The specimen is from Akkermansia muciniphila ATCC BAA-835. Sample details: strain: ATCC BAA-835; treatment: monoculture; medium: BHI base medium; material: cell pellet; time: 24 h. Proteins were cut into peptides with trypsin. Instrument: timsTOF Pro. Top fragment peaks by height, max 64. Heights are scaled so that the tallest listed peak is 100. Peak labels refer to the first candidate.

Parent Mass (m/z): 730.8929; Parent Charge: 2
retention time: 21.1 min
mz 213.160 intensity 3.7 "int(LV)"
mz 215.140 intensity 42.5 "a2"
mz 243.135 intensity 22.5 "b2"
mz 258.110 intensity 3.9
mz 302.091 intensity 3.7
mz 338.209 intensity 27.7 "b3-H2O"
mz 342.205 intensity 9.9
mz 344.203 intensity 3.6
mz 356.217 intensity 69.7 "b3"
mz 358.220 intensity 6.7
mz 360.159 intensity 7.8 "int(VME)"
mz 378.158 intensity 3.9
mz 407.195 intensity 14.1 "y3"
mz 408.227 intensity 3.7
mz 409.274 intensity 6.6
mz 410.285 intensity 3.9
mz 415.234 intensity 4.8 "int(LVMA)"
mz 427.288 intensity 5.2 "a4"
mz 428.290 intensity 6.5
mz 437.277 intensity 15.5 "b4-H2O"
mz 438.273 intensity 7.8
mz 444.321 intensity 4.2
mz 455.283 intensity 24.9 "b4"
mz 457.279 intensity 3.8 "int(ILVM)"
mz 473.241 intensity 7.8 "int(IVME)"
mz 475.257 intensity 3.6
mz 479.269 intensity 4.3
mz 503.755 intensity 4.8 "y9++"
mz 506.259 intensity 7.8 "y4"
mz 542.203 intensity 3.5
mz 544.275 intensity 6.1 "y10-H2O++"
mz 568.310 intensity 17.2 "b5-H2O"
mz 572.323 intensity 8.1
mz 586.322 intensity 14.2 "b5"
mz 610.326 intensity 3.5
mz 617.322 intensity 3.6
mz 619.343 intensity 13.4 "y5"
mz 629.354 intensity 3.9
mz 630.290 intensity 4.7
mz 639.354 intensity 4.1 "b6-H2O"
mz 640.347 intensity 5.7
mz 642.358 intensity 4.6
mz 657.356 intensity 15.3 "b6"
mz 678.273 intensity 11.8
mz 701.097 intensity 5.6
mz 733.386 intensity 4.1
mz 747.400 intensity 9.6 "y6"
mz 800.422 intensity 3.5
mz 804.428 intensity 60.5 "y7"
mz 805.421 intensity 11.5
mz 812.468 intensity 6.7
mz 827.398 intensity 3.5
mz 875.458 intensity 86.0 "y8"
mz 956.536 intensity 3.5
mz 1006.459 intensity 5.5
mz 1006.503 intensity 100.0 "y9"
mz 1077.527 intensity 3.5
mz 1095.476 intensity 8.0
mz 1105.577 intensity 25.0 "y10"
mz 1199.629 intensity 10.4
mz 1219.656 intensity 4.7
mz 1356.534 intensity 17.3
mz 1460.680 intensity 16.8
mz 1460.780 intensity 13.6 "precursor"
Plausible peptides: {"EILVMAGQIVMEK": "99%"}
PTMs: none | Chemical formula: C64H113N15O19S2 | Mass error: -4.5 ppm | Matched intensity: 73% | Bonds covered: 9 of 12 | From protein: 1-deoxy-D-xylulose 5-phosphate reductoisomerase (dxr, B2UMJ9) | Location: 124-136 | Species: Akkermansia muciniphila | Neutral mass: 1459.771 Da | Order not shown by the fragments: E1-I2, M11-K13